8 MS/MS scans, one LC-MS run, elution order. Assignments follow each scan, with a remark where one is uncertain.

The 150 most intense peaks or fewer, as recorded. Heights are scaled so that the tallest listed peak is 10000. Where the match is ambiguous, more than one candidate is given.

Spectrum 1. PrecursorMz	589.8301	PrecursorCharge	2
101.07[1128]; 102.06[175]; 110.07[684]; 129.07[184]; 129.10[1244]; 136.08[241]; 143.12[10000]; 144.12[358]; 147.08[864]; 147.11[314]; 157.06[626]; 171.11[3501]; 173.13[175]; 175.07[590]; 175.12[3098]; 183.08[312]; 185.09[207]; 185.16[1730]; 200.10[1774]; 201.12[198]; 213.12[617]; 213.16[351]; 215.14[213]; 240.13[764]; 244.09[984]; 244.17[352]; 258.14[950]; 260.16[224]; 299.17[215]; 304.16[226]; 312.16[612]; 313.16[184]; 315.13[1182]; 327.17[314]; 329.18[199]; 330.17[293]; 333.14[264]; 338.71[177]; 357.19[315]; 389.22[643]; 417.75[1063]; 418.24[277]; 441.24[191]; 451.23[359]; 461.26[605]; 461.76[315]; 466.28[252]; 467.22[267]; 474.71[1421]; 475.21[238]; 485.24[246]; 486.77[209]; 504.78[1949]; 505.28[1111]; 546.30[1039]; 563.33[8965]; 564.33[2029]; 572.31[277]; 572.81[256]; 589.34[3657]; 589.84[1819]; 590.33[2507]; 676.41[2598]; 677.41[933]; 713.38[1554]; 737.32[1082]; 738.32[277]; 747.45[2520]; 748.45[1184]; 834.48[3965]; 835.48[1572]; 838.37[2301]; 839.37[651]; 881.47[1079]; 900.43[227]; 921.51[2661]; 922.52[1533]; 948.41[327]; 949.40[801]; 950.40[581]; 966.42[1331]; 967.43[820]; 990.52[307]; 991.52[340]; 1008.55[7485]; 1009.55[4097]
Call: GISSSAIPYKR (50%); alternatively GISSSALPYKR (50%)
I/L variants: identical fragment masses.
Fragment matches, assuming the first: 136.08 -> immonium Y, 143.12 -> a2, 144.12 -> a2+i, 147.08 -> internal-SS-CO, 157.06 -> internal-SS-H2O, 171.11 -> b2, 173.13 -> internal-IS-CO, 175.07 -> internal-SS, 175.12 -> y1, 201.12 -> internal-IS, 240.13 -> b3-H2O, 258.14 -> b3, 327.17 -> b4-H2O, 333.14 -> internal-SSSA, 338.71 -> y5(2+), 389.22 -> internal-PYK, 417.75 -> y7(2+), 461.26 -> y8(2+), 461.76 -> y8(2+)+i, 466.28 -> y3, 485.24 -> b6-H2O, 504.78 -> y9(2+), 505.28 -> y9(2+)+i, 546.30 -> y4-NH3, 563.33 -> y4, 564.33 -> y4+i, 676.41 -> y5, 677.41 -> y5+i, 713.38 -> b8, 747.45 -> y6, 748.45 -> y6+i, 834.48 -> y7, 835.48 -> y7+i, 921.51 -> y8, 922.52 -> y8+i, 991.52 -> y9-NH3, 1008.55 -> y9, 1009.55 -> y9+i

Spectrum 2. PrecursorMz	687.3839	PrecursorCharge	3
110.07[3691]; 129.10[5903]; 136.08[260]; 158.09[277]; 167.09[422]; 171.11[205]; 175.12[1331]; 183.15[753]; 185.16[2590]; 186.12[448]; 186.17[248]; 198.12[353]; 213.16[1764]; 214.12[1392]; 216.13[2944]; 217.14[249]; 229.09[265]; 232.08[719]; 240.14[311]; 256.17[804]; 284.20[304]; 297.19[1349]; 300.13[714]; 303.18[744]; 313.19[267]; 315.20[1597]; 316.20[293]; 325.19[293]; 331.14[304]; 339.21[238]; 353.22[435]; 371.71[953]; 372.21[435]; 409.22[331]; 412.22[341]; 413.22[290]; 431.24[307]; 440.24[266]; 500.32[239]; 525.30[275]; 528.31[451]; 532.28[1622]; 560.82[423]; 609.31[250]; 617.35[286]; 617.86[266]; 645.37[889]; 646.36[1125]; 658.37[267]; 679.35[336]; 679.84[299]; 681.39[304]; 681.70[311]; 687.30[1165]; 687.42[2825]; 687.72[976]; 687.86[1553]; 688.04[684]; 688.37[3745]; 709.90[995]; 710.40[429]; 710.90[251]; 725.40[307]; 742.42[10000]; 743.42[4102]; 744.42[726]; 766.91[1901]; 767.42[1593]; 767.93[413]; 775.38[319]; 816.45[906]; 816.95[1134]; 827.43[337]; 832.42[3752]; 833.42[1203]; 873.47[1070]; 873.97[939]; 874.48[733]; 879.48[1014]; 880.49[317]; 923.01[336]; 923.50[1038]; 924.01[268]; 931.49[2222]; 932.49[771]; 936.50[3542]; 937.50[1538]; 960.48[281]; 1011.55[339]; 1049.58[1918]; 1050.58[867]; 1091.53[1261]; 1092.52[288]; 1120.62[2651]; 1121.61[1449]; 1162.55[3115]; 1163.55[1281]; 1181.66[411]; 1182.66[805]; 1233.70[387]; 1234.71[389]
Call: SKVNVNGGAIALGHPLGATGAR (99%)
Molecular formula: C88H150N30O27
Theoretical neutral mass: 2059.1287 Da
Precursor error: +0.6 ppm
Bond coverage: 16 of 21
Fragment matches: 110.07 -> immonium H, 158.09 -> y1-NH3, 171.11 -> internal-LG, 175.12 -> y1, 186.12 -> internal-VN-CO, 198.12 -> b2-H2O, 214.12 -> internal-VN, 216.13 -> b2, 217.14 -> b2+i, 229.09 -> internal-NGG, 256.17 -> internal-AIA, 297.19 -> b3-H2O, 300.13 -> internal-NGGA, 303.18 -> y3, 313.19 -> internal-VNV, 315.20 -> b3, 316.20 -> b3+i, 371.71 -> y8(2+), 372.21 -> y8(2+)+i, 412.22 -> b4-NH3, 431.24 -> y9-H2O(2+), 440.24 -> y9(2+), 500.32 -> a5, 525.30 -> y11(2+), 528.31 -> b5, 532.28 -> y6, 560.82 -> y12(2+), 617.35 -> y13(2+), 617.86 -> y13(2+)+i, 645.37 -> y7, 681.39 -> y15(2+), 681.70 -> precursor-NH3(3+), 709.90 -> y16(2+), 710.40 -> y16(2+)+i, 725.40 -> y8-NH3, 742.42 -> y8, 743.42 -> y8+i, 766.91 -> y17(2+), 767.42 -> y17(2+)+i, 816.45 -> y18(2+), 816.95 -> y18(2+)+i, 827.43 -> b9, 873.47 -> y19(2+), 873.97 -> y19(2+)+i, 874.48 -> y19(2+)+2i, 879.48 -> y9, 880.49 -> y9+i, 923.01 -> y20(2+), 923.50 -> b10-NH3, 936.50 -> y10, 937.50 -> y10+i, 1011.55 -> b11, 1049.58 -> y11, 1050.58 -> y11+i, 1120.62 -> y12, 1121.61 -> y12+i, 1181.66 -> b13, 1233.70 -> y13, 1234.71 -> y13+i

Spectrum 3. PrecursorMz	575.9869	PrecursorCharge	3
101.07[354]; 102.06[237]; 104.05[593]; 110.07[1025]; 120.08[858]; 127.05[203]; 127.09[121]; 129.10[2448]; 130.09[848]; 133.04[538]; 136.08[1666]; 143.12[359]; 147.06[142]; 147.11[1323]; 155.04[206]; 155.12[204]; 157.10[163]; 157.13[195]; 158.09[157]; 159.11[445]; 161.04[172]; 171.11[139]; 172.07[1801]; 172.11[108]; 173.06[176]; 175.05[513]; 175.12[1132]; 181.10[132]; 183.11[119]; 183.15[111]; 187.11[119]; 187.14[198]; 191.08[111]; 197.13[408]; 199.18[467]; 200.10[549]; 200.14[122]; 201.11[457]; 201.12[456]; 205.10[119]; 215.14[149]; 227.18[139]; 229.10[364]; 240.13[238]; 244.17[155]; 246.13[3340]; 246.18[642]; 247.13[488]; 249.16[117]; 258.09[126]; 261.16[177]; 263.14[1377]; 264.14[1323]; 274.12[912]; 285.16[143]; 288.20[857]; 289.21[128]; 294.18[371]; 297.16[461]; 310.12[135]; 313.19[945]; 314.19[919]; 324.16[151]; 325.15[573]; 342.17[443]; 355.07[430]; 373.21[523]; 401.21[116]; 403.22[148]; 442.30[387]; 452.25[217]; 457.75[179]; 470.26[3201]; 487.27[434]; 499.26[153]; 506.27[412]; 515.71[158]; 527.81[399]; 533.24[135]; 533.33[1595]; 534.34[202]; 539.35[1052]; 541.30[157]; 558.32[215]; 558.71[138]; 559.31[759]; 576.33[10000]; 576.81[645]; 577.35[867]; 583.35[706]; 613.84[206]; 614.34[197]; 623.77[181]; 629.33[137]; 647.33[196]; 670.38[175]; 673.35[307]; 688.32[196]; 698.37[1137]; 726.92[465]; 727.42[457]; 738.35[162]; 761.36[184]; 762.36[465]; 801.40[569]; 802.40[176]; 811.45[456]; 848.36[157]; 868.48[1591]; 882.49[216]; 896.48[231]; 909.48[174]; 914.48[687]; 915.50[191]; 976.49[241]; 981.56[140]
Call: C(cam)ILIGDHHQLPPVVK (90%)
Molecular formula: C78H128N22O20S
Theoretical neutral mass: 1724.9396 Da
Precursor error: -0.4 ppm
Bond coverage: 8 of 14
Fragment matches: 101.07 -> immonium Q, 110.07 -> immonium H, 129.10 -> y1-H2O, 130.09 -> y1-NH3, 133.04 -> a1, 147.11 -> y1, 246.13 -> a2, 246.18 -> y2, 247.13 -> a2+i, 274.12 -> b2, 294.18 -> internal-PPV, 310.12 -> internal-GDH, 442.30 -> y4, 527.81 -> y9(2+), 539.35 -> y5, 613.84 -> y11(2+), 614.34 -> y11(2+)+i, 670.38 -> y12(2+), 726.92 -> y13(2+), 727.42 -> y13(2+)+i

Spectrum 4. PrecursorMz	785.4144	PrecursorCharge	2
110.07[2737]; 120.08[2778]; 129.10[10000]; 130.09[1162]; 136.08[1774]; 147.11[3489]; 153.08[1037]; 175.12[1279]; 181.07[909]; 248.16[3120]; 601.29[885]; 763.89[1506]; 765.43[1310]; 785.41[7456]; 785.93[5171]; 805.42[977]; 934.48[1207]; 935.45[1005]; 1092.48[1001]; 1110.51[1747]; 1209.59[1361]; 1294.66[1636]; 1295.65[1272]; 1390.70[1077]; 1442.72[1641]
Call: KFSAEEISSMVLTK (90%)
Molecular formula: C69H116N16O23S
Theoretical neutral mass: 1568.8120 Da
Precursor error: +1.4 ppm
Bond coverage: 6 of 13
Fragment matches: 120.08 -> immonium F, 129.10 -> y1-H2O, 130.09 -> y1-NH3, 147.11 -> y1, 248.16 -> y2, 765.43 -> y7, 805.42 -> b7, 1110.51 -> b10, 1209.59 -> b11, 1294.66 -> y12, 1295.65 -> y12+i

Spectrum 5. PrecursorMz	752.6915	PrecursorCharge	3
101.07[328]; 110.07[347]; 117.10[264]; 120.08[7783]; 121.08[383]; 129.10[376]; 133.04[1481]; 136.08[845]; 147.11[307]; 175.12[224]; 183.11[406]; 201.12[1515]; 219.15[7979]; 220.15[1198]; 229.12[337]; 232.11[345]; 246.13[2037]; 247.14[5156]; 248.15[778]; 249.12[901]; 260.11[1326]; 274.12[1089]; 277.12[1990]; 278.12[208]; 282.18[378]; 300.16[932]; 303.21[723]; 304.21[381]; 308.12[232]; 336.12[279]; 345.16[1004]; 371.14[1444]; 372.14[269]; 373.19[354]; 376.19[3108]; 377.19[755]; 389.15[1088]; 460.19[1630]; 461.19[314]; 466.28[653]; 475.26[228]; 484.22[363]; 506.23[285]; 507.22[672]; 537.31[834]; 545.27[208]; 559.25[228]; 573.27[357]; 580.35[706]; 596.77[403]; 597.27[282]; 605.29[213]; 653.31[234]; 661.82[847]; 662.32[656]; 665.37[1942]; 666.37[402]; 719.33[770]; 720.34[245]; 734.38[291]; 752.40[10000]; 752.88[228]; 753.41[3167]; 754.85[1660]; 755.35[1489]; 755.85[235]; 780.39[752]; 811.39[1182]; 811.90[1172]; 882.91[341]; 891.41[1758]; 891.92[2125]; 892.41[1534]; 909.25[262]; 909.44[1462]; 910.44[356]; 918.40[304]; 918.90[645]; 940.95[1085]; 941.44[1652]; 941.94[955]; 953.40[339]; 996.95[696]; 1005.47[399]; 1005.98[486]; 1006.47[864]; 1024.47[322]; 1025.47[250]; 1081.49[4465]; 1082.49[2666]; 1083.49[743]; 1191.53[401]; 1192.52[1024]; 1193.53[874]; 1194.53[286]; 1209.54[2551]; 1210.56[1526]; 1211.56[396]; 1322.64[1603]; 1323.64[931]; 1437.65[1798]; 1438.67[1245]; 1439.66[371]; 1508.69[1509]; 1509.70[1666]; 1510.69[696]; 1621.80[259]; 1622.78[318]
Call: VFEVC(cam)LADLQGDEDQAYRK (99%)
Molecular formula: C97H150N26O34S
Theoretical neutral mass: 2255.0528 Da
Precursor error: -0.1 ppm
Bond coverage: 16 of 18
Fragment matches: 101.07 -> immonium Q, 120.08 -> immonium F, 121.08 -> immonium F+i, 129.10 -> y1-H2O, 133.04 -> immonium C(cam), 136.08 -> immonium Y, 147.11 -> y1, 201.12 -> internal-EV-CO, 219.15 -> a2, 220.15 -> a2+i, 229.12 -> internal-EV, 232.11 -> internal-VC(cam)-CO, 246.13 -> internal-C(cam)L-CO, 247.14 -> b2, 248.15 -> b2+i, 249.12 -> internal-FE-CO, 260.11 -> internal-VC(cam), 274.12 -> internal-C(cam)L, 277.12 -> internal-FE, 278.12 -> internal-FE+i, 300.16 -> internal-LAD, 345.16 -> internal-C(cam)LA, 371.14 -> internal-EVC(cam)-H2O, 372.14 -> internal-EVC(cam)-H2O+i, 373.19 -> internal-VC(cam)L, 376.19 -> b3, 377.19 -> b3+i, 389.15 -> internal-EVC(cam), 460.19 -> internal-C(cam)LAD, 461.19 -> internal-C(cam)LAD+i, 466.28 -> y3, 475.26 -> b4, 537.31 -> y4, 596.77 -> y10-NH3(2+), 597.27 -> y10-NH3(2+)+i, 605.29 -> y10(2+), 653.31 -> y11-NH3(2+), 661.82 -> y11(2+), 662.32 -> y11(2+)+i, 665.37 -> y5, 666.37 -> y5+i, 719.33 -> y12(2+), 754.85 -> y13(2+), 755.35 -> y13(2+)+i, 755.85 -> y13(2+)+2i, 780.39 -> y6, 811.39 -> y14(2+), 811.90 -> y14(2+)+i, 882.91 -> y15-NH3(2+), 891.41 -> y15(2+), 891.92 -> y15(2+)+i, 892.41 -> y15(2+)+2i, 909.44 -> y7, 910.44 -> y7+i, 940.95 -> y16(2+), 941.44 -> y16(2+)+i, 941.94 -> y16(2+)+2i, 996.95 -> y17-NH3(2+), 1005.47 -> y17(2+), 1005.98 -> y17(2+)+i, 1006.47 -> y8-H2O, 1024.47 -> y8, 1025.47 -> y8+i, 1081.49 -> y9, 1082.49 -> y9+i, 1083.49 -> y9+2i, 1191.53 -> y10-H2O, 1192.52 -> y10-NH3, 1193.53 -> y10-NH3+i, 1194.53 -> y10-NH3+2i, 1209.54 -> y10, 1322.64 -> y11, 1323.64 -> y11+i, 1437.65 -> y12, 1438.67 -> y12+i, 1439.66 -> y12+2i, 1508.69 -> y13, 1509.70 -> y13+i, 1621.80 -> y14

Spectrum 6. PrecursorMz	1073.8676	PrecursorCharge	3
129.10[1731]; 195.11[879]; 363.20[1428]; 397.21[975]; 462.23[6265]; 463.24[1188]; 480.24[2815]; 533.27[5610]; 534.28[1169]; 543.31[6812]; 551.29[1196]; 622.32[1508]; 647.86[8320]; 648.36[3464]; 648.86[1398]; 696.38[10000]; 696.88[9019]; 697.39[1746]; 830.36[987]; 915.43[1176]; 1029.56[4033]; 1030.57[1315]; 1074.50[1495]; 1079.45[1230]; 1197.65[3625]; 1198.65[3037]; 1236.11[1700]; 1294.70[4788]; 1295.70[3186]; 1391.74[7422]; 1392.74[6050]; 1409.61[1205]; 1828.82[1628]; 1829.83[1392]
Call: (pyro)-QPIGTAAQGAGDDKDYKEPPPAPLFEPGELK (90%)
Molecular formula: C145H219N35O48
Theoretical neutral mass: 3218.5772 Da
Precursor error: +1.2 ppm
Bond coverage: 8 of 30
Fragment matches: 129.10 -> y1-H2O, 195.11 -> internal-PP, 363.20 -> internal-PPPA, 397.21 -> internal-PGEL, 462.23 -> b5-H2O, 463.24 -> b5-H2O+i, 480.24 -> b5, 533.27 -> b6-H2O, 534.28 -> b6-H2O+i, 543.31 -> y5, 551.29 -> b6, 622.32 -> b7, 647.86 -> y12(2+), 648.36 -> y12(2+)+i, 648.86 -> y12(2+)+2i, 696.38 -> y13(2+), 696.88 -> y13(2+)+i, 697.39 -> y13(2+)+2i, 1029.56 -> y9, 1030.57 -> y9+i, 1197.65 -> y11, 1198.65 -> y11+i, 1294.70 -> y12, 1295.70 -> y12+i, 1391.74 -> y13, 1392.74 -> y13+i, 1828.82 -> b18, 1829.83 -> b18+i

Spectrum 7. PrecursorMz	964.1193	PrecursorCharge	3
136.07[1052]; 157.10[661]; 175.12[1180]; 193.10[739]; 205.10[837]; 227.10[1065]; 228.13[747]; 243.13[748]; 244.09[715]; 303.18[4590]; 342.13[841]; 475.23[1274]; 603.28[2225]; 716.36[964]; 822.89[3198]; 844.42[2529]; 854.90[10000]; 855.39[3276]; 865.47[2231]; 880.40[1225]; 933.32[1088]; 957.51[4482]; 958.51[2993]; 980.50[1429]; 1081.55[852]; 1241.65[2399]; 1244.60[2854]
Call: EFC(cam)C(cam)NGTVVQDPELGQVIQLQGDQR (90%)
Molecular formula: C120H192N36O43S2
Theoretical neutral mass: 2889.3385 Da
Precursor error: -0.9 ppm
Bond coverage: 8 of 24
Fragment matches: 175.12 -> y1, 227.10 -> internal-PE, 243.13 -> internal-EL, 244.09 -> internal-QD, 303.18 -> y2, 342.13 -> internal-DPE, 475.23 -> y4, 603.28 -> y5, 716.36 -> y6, 844.42 -> y7, 957.51 -> y8, 958.51 -> y8+i, 1081.55 -> y20-H2O(2+), 1241.65 -> y11

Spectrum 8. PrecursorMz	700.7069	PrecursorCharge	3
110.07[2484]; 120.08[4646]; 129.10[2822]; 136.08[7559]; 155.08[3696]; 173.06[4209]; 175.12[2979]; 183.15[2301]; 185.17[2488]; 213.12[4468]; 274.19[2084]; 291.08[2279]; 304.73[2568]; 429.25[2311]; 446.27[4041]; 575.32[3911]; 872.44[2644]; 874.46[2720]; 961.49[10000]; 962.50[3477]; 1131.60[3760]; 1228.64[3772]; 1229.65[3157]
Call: VIGGEMTAIPGISDAIEGTIR (90%)
Molecular formula: C90H154N24O31S
Theoretical neutral mass: 2099.0933 Da
Precursor error: +2.7 ppm
Bond coverage: 7 of 20
Fragment matches: 155.08 -> internal-PG, 175.12 -> y1, 185.17 -> a2, 429.25 -> y4-NH3, 446.27 -> y4, 575.32 -> y5, 872.44 -> b9, 874.46 -> y8, 961.49 -> y9, 1131.60 -> y11, 1228.64 -> y12, 1229.65 -> y12+i

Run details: Cleavage enzyme: trypsin. Instrument: Q Exactive.